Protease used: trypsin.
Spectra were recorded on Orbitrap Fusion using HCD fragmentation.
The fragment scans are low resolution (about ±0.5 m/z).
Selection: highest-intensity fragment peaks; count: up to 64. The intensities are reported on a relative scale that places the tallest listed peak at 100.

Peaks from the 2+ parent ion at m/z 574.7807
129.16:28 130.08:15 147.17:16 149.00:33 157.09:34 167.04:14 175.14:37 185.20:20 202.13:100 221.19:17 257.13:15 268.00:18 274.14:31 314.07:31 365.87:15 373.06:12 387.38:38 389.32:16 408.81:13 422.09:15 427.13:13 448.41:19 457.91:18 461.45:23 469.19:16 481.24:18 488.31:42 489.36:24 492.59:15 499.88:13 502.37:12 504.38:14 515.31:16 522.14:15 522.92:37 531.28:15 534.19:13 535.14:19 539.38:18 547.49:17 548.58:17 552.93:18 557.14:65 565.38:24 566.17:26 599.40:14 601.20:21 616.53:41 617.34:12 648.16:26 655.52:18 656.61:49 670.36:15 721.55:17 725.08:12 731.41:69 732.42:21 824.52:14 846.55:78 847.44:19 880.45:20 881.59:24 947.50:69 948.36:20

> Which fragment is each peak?
b2: 202.13
y7: 846.55
y8: 947.50
y6: 731.41
y4: 488.31
y5: 616.53
y3: 387.38
y1: 175.14
y1-18: 157.09
y2: 274.14
y6 M+1: 732.42
y8 M+1: 948.36
y7 M+1: 847.44
y2-17: 257.13
y9^2+: 531.28
y5-17: 599.40
y5 M+1: 617.34

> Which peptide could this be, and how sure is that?
SNTDDQTLVR - confident

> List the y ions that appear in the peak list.
y1, y2, y3, y4, y5, y6, y7, y8 and y9.